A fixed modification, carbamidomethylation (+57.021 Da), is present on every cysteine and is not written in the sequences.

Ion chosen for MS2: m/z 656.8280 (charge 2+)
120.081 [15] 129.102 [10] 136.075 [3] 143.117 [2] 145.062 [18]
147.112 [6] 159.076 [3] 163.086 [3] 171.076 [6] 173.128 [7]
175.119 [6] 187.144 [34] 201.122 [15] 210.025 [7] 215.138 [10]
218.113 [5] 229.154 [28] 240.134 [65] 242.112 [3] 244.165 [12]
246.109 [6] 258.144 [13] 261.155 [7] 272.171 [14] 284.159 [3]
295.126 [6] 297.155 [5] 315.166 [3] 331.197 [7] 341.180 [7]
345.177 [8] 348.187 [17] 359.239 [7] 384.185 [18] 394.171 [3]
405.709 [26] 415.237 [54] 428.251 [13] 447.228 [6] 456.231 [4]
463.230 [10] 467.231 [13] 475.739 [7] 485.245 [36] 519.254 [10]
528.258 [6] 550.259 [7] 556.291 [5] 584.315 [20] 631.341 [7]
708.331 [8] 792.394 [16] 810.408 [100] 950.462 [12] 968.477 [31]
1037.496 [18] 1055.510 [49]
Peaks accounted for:
147.112: y(1) +K
261.155: y(2) +N
348.187: y(3) +S
485.245: y(4) +H
584.315: y(5) +V
810.408: y(7) +PE
405.709: y(7) 2+
456.231: y(8) 2+ +T
968.477: y(9) +G
1055.510: y(10) +S
528.258: y(10) 2+
145.062: b(1) +[+43.0058]-T
258.144: b(2) +L
345.177: b(3) +S
129.102: y(1)-H2O
467.231: y(4)-H2O
792.394: y(7)-H2O
447.228: y(8)-H2O 2+
950.462: y(9)-H2O
475.739: y(9)-H2O 2+
1037.496: y(10)-H2O
519.254: y(10)-H2O 2+
240.134: b(2)-H2O
384.185: b(4)-H2O
159.076: internal GT
173.128: internal LS-CO
201.122: internal LS
246.109: internal SGT
463.230: internal PEVH
550.259: internal PEVHS
Proposed sequence: [+43.0058]-TLSGTPEVHSNK
Confidence: 90%
Mods: carbamylation on the N-terminus | Elemental formula: C54H89N17O21 | Explained intensity: 67% | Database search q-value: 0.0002 | Protein match: Collagen alpha-3(VI) chain (COL6A3, P12111) | Residues: 626-637 | Species: Homo sapiens | Precursor neutral mass: 1311.641 Da | Order taken from the database: P6-E7

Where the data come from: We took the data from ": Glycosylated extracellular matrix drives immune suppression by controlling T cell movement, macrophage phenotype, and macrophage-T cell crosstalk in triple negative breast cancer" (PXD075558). The material is from Homo sapiens. Cleaved with trypsin. Run on Q Exactive.